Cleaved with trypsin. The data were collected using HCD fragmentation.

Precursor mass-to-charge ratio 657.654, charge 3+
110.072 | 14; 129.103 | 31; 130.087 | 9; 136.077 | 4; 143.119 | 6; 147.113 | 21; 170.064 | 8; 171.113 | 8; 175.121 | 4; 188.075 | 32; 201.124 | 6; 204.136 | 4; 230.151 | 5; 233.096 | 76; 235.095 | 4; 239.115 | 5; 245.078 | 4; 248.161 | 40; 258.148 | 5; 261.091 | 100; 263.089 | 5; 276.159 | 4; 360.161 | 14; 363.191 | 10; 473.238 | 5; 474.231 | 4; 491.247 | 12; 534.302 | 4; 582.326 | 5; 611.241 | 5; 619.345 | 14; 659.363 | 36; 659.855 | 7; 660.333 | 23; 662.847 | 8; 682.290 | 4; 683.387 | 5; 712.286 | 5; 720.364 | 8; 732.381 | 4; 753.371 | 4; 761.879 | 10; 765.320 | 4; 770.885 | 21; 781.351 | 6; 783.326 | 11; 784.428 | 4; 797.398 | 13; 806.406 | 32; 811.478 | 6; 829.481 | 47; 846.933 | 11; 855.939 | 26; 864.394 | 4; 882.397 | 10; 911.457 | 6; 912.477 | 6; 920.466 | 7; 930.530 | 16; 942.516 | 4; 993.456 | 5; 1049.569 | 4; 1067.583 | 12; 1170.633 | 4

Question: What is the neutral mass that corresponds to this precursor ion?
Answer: By the relation M = (m/z − 1.00728) × 3, M is 1969.940 Da.

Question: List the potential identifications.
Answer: MEVATDEQHTPIKQDTK [almost certain]

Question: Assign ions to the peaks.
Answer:
110.072: immonium H
129.103: y1-H2O
130.087: y1-NH3
143.119: int. VA-CO
147.113: y1
171.113: int. VA
230.151: y2-H2O
233.096: a2
239.115: int. HT
245.078: int. DE
248.161: y2
261.091: b2
360.161: b3
363.191: y3
473.238: y4-H2O
491.247: y4
534.302: y9²⁺
582.326: int. PIKQD
619.345: y5
662.847: y11²⁺
720.364: y12²⁺
761.879: y13-H2O²⁺
770.885: y13²⁺
797.398: y14-H2O²⁺
806.406: y14²⁺
811.478: y7-H2O
829.481: y7
846.933: y15-H2O²⁺
855.939: y15²⁺
911.457: y16-H2O²⁺
920.466: y16²⁺
930.530: y8
1049.569: y9-H2O
1067.583: y9

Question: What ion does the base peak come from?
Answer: m/z 261.091 is assigned as b2, that is, the first 2 residues (ME), charge 1+.